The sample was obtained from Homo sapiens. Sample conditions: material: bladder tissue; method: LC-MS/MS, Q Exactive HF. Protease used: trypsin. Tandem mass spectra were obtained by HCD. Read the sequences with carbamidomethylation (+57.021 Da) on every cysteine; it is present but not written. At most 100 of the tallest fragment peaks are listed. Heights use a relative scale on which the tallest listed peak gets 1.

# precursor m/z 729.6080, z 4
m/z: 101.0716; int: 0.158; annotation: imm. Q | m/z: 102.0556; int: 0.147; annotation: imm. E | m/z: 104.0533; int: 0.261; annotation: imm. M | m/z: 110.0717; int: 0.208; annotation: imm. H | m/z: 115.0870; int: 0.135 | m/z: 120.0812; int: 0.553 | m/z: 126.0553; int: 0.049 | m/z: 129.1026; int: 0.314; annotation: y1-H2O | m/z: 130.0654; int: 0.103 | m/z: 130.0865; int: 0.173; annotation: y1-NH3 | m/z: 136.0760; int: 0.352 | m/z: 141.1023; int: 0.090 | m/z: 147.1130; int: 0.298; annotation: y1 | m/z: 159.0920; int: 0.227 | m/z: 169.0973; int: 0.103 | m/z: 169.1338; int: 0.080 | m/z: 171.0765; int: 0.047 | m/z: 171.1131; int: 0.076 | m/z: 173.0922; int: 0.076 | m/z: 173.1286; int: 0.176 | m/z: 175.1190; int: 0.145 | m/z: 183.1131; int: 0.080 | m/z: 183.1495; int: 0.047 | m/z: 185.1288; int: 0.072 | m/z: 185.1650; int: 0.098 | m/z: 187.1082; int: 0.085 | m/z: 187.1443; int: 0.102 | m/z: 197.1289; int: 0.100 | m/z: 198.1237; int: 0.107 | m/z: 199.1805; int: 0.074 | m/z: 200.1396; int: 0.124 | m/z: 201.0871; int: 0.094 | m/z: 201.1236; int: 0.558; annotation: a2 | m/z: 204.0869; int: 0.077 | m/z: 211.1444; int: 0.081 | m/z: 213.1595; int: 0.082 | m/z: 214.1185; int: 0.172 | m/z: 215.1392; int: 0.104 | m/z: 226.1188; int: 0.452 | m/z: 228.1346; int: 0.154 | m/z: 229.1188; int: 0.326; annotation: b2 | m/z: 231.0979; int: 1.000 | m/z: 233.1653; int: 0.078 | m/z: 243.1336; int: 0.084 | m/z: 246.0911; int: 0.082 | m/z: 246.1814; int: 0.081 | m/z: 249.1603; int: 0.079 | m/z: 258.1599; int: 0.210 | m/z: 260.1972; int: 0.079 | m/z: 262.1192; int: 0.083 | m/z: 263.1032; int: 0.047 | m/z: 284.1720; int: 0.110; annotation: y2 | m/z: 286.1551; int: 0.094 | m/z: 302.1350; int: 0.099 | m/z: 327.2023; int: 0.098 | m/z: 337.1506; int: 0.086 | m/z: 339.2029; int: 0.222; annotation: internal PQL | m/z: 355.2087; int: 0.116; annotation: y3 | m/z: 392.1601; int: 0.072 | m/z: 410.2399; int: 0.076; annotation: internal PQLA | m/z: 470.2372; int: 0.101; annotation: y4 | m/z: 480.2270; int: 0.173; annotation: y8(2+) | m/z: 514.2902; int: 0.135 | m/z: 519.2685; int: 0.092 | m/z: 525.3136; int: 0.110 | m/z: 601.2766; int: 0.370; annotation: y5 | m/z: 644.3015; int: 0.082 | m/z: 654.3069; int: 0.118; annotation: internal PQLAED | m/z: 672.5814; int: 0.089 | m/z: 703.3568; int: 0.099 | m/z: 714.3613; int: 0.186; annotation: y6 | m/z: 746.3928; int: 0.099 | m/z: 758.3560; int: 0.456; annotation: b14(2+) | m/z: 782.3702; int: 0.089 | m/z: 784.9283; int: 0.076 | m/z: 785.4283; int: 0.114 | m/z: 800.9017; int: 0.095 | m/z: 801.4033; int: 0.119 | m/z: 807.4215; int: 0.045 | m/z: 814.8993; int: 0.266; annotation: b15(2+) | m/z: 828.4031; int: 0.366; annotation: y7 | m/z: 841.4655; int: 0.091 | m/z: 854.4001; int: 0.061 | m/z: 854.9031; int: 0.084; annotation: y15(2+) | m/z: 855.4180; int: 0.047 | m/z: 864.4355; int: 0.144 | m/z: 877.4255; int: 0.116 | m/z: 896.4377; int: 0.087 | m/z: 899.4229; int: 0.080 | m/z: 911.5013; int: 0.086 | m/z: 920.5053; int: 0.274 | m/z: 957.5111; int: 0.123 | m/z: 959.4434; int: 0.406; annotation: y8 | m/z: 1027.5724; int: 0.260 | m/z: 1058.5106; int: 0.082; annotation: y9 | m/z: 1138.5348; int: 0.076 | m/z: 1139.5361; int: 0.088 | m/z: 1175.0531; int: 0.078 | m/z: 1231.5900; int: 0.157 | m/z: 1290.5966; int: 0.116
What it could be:
1. VEPQLAEDQPVHGDLDLVMNLMDAHK with an M+1 precursor (fairly confident, 90%)
Modifications: none
Calculated monoisotopic mass: 2913.4001 Da
Organism: Homo sapiens
Residues whose order the peaks leave open: V1-E2, P3-V11, H12-D14, D16-L17